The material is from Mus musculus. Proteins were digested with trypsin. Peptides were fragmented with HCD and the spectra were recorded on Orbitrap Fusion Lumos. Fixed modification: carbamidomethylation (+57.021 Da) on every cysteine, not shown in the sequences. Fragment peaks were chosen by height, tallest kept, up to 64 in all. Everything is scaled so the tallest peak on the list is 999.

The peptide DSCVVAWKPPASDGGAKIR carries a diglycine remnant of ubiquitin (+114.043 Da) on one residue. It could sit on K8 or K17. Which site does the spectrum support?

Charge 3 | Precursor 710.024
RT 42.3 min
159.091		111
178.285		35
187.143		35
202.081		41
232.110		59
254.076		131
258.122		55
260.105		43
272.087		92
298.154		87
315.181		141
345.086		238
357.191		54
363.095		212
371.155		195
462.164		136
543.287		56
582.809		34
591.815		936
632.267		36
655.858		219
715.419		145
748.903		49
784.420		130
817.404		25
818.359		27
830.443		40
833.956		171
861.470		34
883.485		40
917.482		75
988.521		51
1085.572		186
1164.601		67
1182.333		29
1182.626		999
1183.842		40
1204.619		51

The modification is located at K17, i.e. DSCVVAWKPPASDGGAK[+114.0429]IR. K17, not K8, is consistent with y11^2+ at 591.815, y10 at 1085.572 and y11 at 1182.626.

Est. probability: 99%
Ions assigned: 159.091: imm(W), 232.110: int(CV-CO), 258.122: int(AW), 260.105: int(CV), 315.181: int(WK), 345.086: b3-H2O, 357.191: int(VAW), 363.095: b3, 371.155: int(PASD), 462.164: b4, 543.287: y10^2+, 582.809: y11-H2O^2+, 591.815: y11^2+, 632.267: b6, 655.858: y12^2+, 715.419: y6, 748.903: y13^2+, 784.420: y14^2+, 818.359: b7, 830.443: y7, 833.956: y15^2+, 883.485: y16^2+, 917.482: y8, 988.521: y9, 1085.572: y10, 1164.601: y11-H2O, 1182.626: y11